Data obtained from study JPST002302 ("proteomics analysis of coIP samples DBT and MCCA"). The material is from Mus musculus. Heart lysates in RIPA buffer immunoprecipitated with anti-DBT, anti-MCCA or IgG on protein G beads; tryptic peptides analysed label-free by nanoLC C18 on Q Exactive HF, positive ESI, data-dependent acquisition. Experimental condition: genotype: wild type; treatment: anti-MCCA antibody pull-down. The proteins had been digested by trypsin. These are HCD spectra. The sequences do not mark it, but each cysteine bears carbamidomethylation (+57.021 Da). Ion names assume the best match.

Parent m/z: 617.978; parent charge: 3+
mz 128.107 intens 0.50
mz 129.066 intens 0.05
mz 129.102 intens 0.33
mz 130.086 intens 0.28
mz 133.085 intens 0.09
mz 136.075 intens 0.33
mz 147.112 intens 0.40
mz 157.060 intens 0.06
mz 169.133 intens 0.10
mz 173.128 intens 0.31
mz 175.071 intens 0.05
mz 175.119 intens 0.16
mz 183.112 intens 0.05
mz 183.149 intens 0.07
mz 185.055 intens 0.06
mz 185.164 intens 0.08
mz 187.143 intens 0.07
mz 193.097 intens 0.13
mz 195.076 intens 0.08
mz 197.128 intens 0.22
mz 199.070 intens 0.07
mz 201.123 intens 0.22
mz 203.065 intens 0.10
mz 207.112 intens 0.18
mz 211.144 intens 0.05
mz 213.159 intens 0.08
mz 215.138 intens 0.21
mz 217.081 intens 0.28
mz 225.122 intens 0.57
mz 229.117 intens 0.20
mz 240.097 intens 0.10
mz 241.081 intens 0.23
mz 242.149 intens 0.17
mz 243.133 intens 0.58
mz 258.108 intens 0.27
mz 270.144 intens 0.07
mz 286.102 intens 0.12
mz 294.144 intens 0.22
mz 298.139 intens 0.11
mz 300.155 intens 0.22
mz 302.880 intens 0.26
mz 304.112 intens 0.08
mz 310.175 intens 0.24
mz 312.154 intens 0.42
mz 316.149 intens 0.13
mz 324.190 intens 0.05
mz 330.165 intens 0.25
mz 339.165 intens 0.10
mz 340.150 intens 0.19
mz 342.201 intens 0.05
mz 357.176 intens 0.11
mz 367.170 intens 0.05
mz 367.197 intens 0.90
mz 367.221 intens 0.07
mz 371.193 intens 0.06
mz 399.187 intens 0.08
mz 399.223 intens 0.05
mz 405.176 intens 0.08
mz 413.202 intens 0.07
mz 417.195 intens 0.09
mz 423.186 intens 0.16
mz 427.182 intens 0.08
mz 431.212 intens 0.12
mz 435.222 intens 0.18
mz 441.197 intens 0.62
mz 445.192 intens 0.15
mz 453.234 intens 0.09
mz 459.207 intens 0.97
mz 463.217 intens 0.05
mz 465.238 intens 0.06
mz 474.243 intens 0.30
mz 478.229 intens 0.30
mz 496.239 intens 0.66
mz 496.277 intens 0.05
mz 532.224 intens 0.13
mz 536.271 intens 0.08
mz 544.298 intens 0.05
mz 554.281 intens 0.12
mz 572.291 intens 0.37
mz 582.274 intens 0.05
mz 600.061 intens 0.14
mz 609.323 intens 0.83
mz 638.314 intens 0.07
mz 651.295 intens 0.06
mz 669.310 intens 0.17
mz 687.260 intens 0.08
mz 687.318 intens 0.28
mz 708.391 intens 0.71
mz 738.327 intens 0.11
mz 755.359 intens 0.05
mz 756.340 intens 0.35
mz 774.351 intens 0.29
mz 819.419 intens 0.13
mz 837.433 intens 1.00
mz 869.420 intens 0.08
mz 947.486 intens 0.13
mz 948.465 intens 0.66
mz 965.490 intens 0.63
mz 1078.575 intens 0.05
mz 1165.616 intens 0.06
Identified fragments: none made
Peptide call: no peptide assigned